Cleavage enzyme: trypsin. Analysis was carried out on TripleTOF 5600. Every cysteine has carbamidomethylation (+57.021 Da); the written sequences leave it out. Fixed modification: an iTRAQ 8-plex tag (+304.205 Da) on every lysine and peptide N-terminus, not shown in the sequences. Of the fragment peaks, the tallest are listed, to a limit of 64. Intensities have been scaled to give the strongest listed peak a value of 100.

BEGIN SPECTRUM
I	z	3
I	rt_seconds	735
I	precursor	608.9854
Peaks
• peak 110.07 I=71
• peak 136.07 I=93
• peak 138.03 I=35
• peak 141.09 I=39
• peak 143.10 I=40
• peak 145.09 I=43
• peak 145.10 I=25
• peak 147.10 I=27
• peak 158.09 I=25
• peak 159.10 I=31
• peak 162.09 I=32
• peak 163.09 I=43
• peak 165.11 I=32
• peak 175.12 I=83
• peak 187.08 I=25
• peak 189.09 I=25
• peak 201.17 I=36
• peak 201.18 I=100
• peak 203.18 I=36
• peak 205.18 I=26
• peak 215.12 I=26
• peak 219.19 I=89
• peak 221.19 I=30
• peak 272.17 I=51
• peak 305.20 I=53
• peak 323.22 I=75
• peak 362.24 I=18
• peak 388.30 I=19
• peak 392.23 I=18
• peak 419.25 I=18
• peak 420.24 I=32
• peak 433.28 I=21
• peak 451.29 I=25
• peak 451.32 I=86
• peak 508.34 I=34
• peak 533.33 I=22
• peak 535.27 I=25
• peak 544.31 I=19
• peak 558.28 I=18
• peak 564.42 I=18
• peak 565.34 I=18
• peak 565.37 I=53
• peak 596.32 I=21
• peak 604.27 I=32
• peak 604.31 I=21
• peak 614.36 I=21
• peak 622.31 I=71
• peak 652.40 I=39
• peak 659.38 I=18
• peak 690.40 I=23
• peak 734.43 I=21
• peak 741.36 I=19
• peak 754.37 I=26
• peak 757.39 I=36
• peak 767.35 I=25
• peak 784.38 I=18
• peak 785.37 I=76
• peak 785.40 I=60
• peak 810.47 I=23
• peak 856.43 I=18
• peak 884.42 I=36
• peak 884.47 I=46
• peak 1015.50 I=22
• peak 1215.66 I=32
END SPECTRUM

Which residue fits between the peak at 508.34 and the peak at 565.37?
A difference of 57.03 is observed; it matches glycine (G), residue mass 57.02.

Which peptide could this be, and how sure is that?
N[+0.9840]DSYVMSASGGK
Match probability: 0.99

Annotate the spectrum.
* 420.24 = b1
* 451.32 = y1
* 508.34 = y2
* 535.27 = b2
* 565.37 = y3
* 622.31 = b3
* 652.40 = y4
* 767.35 = b4-18
* 785.37 = b4
* 810.47 = y6
* 884.42 = b5

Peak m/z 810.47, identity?
m/z 810.47 represents y6, namely the last 6 residues (SASGGK), charge 1+.

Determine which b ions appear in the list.
b1, b2, b3, b4 and b5.

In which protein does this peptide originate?
CTLH domain-containing protein (Ahy_A02g006296, A0A445E9T9), residues 969 to 980 (other genes whose proteins hold it: 6).

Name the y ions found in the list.
y1, y2, y3, y4 and y6.